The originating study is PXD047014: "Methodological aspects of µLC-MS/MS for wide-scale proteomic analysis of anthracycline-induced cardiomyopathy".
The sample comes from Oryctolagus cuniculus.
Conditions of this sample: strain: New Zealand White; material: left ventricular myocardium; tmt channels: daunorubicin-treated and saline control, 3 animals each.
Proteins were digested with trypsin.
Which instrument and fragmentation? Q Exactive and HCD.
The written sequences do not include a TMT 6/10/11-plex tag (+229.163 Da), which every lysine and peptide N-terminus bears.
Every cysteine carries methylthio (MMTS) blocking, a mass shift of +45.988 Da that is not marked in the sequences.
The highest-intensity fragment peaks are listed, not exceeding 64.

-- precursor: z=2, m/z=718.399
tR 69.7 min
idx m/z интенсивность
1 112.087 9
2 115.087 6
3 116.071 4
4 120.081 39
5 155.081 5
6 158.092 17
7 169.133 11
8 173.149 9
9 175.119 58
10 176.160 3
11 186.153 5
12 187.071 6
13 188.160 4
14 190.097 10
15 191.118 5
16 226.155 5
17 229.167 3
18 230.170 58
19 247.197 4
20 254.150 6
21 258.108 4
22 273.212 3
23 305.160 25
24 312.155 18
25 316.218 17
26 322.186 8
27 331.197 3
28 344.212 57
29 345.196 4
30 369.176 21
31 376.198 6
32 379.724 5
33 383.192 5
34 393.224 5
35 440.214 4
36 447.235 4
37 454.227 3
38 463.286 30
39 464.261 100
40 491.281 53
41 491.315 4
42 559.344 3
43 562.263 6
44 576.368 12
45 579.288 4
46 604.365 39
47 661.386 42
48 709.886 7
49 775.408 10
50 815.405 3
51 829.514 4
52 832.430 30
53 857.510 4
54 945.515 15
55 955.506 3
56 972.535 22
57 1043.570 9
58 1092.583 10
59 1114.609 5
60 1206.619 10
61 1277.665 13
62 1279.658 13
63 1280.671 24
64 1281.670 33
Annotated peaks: {"Imm-R-NH3": 112.087, "Imm-F": 120.081, "int GP": 155.081, "y1-NH3": 158.092, "y1": 175.119, "int DA": 187.071, "whole tag": 230.170, "int GPV": 254.150, "int DAA": 258.108, "y2-NH3": 305.160, "int PVD": 312.155, "a1": 316.218, "y2": 322.186, "b1": 344.212, "int GPVD": 369.176, "y3-NH3": 376.198, "int PVDA": 383.192, "y3": 393.224, "y4-NH3": 447.235, "int PVDAA": 454.227, "a2": 463.286, "y4": 464.261, "b2": 491.281, "y5-NH3": 562.263, "a3": 576.368, "y5": 579.288, "b3": 604.365, "b4": 661.386, "prec-NH3²⁺": 709.886, "y7": 775.408, "y8-NH3": 815.405, "a6": 829.514, "y8": 832.430, "b6": 857.510, "y9": 945.515, "b7-NH3": 955.506, "b7": 972.535, "b8": 1043.570, "y10": 1092.583, "b9": 1114.609}
Candidate: NFIGPVDAAFR 99%
Modified residues: only the fixed ones
Cleavages seen: 9 of 10
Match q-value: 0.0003
Neutral mass: 1434.783 Da
Residues the ladder does not order: P5-V6